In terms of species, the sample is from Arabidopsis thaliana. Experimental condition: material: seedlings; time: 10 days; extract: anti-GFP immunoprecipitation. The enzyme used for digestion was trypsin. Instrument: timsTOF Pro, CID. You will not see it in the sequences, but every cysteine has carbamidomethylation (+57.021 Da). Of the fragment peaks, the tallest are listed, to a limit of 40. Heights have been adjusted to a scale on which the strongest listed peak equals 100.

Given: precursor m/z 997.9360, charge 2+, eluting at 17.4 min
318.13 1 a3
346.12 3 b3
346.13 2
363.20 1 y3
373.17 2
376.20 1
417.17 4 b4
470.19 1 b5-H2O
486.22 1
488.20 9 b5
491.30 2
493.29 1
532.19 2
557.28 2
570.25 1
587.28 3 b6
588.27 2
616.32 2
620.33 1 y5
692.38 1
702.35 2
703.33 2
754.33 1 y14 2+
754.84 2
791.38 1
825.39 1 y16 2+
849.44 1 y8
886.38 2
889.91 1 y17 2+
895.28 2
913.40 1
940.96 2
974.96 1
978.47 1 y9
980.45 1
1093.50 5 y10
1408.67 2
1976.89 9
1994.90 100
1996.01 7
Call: DTEAAVDAEDESAAEKSEK
Reliability: probable, 90%
Mods: none | Elemental formula: C79H127N21O39 | Precursor error: -1.3 ppm | Explained intensity: 19%